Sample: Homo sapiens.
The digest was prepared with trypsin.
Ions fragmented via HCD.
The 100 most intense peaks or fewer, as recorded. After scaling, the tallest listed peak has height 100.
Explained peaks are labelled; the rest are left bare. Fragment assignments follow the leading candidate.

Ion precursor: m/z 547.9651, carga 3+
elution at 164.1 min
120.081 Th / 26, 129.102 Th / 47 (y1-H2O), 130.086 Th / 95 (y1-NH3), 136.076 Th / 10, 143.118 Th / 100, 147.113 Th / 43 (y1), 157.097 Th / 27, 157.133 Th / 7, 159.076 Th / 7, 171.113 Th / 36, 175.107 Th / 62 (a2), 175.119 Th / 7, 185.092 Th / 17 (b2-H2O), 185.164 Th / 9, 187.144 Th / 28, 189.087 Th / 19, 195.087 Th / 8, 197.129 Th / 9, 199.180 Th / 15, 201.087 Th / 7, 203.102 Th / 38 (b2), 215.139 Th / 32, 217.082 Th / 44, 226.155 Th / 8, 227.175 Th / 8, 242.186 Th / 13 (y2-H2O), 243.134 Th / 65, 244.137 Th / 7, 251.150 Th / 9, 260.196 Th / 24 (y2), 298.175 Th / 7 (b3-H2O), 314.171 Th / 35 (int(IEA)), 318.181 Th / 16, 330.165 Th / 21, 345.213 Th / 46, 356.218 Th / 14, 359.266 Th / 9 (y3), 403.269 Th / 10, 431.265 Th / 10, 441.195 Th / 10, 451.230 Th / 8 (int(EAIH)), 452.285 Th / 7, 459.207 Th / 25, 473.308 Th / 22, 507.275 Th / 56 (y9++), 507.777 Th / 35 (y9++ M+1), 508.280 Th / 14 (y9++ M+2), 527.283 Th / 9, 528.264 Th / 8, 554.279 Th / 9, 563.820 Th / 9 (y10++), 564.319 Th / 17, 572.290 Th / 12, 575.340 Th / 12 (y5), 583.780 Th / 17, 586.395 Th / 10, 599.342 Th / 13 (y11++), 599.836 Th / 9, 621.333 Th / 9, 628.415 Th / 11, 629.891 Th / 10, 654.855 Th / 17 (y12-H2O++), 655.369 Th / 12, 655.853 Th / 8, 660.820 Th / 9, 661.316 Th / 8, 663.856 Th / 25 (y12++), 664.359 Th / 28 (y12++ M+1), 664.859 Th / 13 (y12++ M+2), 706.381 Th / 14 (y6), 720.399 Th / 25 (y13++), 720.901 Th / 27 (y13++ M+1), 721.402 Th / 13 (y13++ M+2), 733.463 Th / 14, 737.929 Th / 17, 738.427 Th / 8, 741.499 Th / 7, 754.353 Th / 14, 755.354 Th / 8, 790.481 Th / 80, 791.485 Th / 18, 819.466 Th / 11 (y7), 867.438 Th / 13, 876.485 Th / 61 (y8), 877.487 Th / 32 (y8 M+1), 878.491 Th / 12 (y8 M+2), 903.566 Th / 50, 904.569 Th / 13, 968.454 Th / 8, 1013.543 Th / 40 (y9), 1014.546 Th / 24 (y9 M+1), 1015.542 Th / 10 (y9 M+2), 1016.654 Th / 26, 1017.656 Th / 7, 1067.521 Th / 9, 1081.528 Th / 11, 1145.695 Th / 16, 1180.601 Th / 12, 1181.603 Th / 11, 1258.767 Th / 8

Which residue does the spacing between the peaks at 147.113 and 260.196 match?
Gap: 113.083 | Match: leucine or isoleucine (L/I) | Residue mass: 113.084

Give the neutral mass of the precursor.
With 1.00728 as the proton mass, (m/z − 1.00728) × 3 = 1640.873 Da.

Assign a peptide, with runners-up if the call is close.
TTIEAIHGLMSQ(+0.98)VIK (prob. 99%)

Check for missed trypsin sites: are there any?
The peptide contains none.

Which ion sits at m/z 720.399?
m/z 720.399 is identified as y13++, representing the last 13 residues (IEAIHGLMSQVIK), charge 2+.

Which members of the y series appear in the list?
y1, y2, y3, y5, y6, y7, y8, y9, y10, y11, y12 and y13.